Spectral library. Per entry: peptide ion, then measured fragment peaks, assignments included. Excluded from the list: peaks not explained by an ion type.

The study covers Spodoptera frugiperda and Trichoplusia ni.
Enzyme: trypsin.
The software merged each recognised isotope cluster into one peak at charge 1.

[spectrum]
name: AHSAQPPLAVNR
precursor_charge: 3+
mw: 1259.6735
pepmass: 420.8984
#mass	Relative intensity	assignment
158.092	2	y(1)-NH3
175.119	12	y(1)
183.148	6	int. PL-CO
209.104	27	b(2)
211.144	2	int. PL
225.098	2	int. HS
248.119	8	b(5)++
272.136	12	y(2)-NH3
278.124	6	b(3)-H2O
282.181	6	int. PLA
288.133	2	b(6)-NH3++
289.160	6	y(2)
345.173	2	b(7)++
349.162	12	b(4)-H2O
367.172	14	b(4)
383.732	12	y(7)++
388.231	15	y(3)
424.194	5	int. HSAQ
442.241	4	y(4)-NH3
459.268	74	y(4)
467.239	9	a(5)
477.222	7	b(5)-H2O
495.232	85	b(5)
572.353	47	y(5)
652.381	4	y(6)-NH3
669.406	100	y(6)
766.456	9	y(7)
Confidence in the match: 99%

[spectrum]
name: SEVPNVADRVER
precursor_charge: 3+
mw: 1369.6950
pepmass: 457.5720
#mass	Relative intensity	assignment
175.119	5	y(1)
189.087	13	a(2)
212.103	4	int. PN
217.082	22	b(2)
311.171	2	int. VPN
403.230	1	y(3)
497.237	1	int. PNVAD
559.332	5	y(4)
657.330	1	y(5)-NH3
728.368	4	y(6)-NH3
745.397	2	y(6)
827.443	2	y(7)-NH3
844.463	3	y(7)
941.483	6	y(8)-NH3
958.509	9	y(8)
1038.536	7	y(9)-NH3
1055.561	100	y(9)
1137.611	2	y(10)-NH3
1154.629	28	y(10)
1265.665	2	y(11)-H2O
1283.669	2	y(11)
Confidence in the match: 99%

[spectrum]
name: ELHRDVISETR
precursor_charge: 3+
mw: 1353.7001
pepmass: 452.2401
#mass	Relative intensity	assignment
173.128	4	int. IS-CO
175.119	9	y(1)
201.124	4	int. IS
215.140	18	a(2)
276.167	36	y(2)
326.164	4	b(5)++
362.186	3	b(3)-H2O
366.694	12	b(6)-H2O++
375.700	4	b(6)++
405.211	4	y(3)
492.242	82	y(4)
508.268	2	int. HRDV
605.327	29	y(5)
633.311	100	b(5)-H2O
651.325	7	b(5)
704.392	12	y(6)
732.383	20	b(6)-H2O
750.393	8	b(6)
819.431	3	y(7)
975.526	19	y(8)
1112.582	56	y(9)
1225.669	7	y(10)
Confidence in the match: 99%

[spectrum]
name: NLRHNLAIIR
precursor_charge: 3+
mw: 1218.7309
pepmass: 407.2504
#mass	Relative intensity	assignment
158.093	3	y(1)-NH3
175.119	22	y(1)
228.135	5	b(2)
271.179	6	y(2)-NH3
288.203	15	y(2)
401.286	21	y(3)
472.325	100	y(4)
585.408	13	y(5)
699.454	25	y(6)
Confidence in the match: 99%

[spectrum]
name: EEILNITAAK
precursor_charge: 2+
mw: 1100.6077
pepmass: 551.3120
#mass	Relative intensity	assignment
129.102	10	y(1)-H2O
130.087	4	y(1)-NH3
143.081	4	int. AA
147.113	15	y(1)
218.150	19	y(2)
228.136	8	int. LN
231.099	30	a(2)
241.083	24	b(2)-H2O
259.092	42	b(2)
289.187	19	y(3)
354.167	10	b(3)-H2O
390.234	33	y(4)
503.320	23	y(5)
617.363	79	y(6)
730.448	100	y(7)
843.535	38	y(8)
Confidence in the match: 99%

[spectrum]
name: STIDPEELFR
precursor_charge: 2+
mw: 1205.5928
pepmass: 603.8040
#mass	Relative intensity	assignment
161.092	8	a(2)
171.077	2	b(2)-H2O
175.120	2	y(1)
189.087	11	b(2)
201.123	1	int. ID-CO
227.103	1	int. PE
229.118	3	int. ID
284.160	6	b(3)-H2O
322.187	2	y(2)
330.168	2	int. TID
356.147	1	int. PEE
399.189	2	b(4)-H2O
417.198	2	b(4)
435.272	3	y(3)
564.316	6	y(4)
693.358	5	y(5)
773.384	1	y(6)-NH3
790.410	100	y(6)
888.416	2	y(7)-NH3
905.437	33	y(7)
1018.521	14	y(8)
Confidence in the match: 99%